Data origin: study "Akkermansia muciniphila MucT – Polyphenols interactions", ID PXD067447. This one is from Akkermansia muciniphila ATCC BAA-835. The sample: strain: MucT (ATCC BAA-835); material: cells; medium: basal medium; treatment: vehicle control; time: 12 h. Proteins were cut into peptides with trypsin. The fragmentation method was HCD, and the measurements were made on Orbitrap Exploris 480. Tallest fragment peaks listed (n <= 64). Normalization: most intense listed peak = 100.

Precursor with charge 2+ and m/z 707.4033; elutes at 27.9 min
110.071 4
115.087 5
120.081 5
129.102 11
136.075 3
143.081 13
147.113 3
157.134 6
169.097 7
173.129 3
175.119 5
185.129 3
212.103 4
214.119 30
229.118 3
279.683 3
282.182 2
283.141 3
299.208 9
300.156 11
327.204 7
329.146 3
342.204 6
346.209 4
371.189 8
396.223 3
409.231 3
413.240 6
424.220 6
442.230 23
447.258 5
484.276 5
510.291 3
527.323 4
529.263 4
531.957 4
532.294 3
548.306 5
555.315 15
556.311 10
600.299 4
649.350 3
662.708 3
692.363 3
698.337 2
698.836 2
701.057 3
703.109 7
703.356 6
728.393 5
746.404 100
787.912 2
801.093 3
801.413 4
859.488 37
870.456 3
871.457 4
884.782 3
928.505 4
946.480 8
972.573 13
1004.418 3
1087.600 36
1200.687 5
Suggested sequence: AAAIN(+0.98)IIPTTTGAAK, 0.99
Modifications: deamidation on N5
Theoretical neutral mass: 1412.7875 Da
Share of listed intensity explained: 72%
Bonds covered: 11 of 14
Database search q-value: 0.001
Protein: Glyceraldehyde-3-phosphate dehydrogenase (Amuc_1417, B2UKW7)
Position in protein: 199-213
Taxon: Akkermansia muciniphila
Order not shown by the fragments: G12-A14
Fragment matches: y8 at 746.404, y9 at 859.488, y11 at 1087.600, b3 at 214.119, b5 at 442.230, b6 at 555.315, b2 at 143.081, y10 at 972.573, y1-H2O at 129.102, int AIN(+0.98) at 300.156, a4 at 299.208, b4 at 327.204, b5-H2O at 424.220, int AI-CO at 157.134, int IN(+0.98)I at 342.204, int AIN(+0.98)I at 413.240, a2 at 115.087, y5 at 447.258, y8-H2O at 728.393, y6 at 548.306, y12 at 1200.687, a6 at 527.323, y4 at 346.209, int PTTTGA at 529.263, int AI at 185.129, int IN(+0.98) at 229.118, y7 at 649.350, y1 at 147.113